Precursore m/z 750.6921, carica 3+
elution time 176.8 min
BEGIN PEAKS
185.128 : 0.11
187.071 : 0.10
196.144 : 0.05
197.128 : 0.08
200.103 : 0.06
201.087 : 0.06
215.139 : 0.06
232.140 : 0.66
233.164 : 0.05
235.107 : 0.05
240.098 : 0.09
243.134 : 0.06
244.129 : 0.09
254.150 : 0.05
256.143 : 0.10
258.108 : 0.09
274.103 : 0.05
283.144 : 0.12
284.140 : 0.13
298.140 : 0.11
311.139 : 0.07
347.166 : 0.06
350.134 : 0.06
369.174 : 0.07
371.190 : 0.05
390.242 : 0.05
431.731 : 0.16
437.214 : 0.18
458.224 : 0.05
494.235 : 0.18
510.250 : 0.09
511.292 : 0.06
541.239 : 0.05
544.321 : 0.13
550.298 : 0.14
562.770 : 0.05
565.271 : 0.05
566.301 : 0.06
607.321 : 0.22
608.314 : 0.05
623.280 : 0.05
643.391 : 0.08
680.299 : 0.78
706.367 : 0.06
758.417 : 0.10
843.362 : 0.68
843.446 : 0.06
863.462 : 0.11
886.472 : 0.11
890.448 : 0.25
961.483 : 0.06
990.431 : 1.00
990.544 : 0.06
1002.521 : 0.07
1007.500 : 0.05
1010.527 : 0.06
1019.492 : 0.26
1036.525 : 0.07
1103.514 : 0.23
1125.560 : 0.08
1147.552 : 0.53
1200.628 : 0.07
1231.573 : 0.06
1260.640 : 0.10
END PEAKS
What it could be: {"GELHLGPWEQIFYGEFDGR": "99%"}
Chemical formula: C105H144N26O30
Theoretical neutral mass: 2249.0542 Da
Error: +0.1 ppm
Intensity explained: 72%
Bond coverage: 14 of 18
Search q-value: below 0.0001
Source protein: Uncharacterized protein (CT1410, Q8KCK5)
Residues: 108-126
Species: Chlorobaculum tepidum
Stretches of unproven order: G1-E2, L3-H4, P7-W8, G18-R19
Fragment annotation: 232.140 [y2], 347.166 [y3], 494.235 [y4], 623.280 [y5], 680.299 [y6], 843.362 [y7], 990.431 [y8], 1103.514 [y9], 1231.573 [y10], 187.071 [b2], 437.214 [b4], 550.298 [b5], 607.321 [b6], 890.448 [b8], 1019.492 [b9], 510.250 [b9++], 1147.552 [b10], 1260.640 [b11], 565.271 [b10-H2O++], 215.139 [int EL-CO], 240.098 [int EQ-H2O], 243.134 [int EL], 256.143 [int PW-CO], 258.108 [int EQ], 283.144 [int FY-CO], 284.140 [int PW], 311.139 [int FY], 350.134 [int YGE], 371.190 [int EQI], 541.239 [int PWEQ]
Likely also present: LSADALPWPVSNLQDVAGLAGR, charge 3, m/z 750.73; its peaks: 458.224 [b5], 544.321 [y6], 643.391 [y7], 758.417 [y8], 886.472 [y9], 1200.628 [y12]

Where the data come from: Material from Chlorobaculum tepidum TLS was analysed. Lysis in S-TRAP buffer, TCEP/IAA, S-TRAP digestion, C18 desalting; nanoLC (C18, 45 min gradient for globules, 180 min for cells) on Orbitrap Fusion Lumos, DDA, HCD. Sample details: material: whole cell lysate; time: 40 hours post incubation. Digestion enzyme: trypsin. Peptide fragmentation: HCD.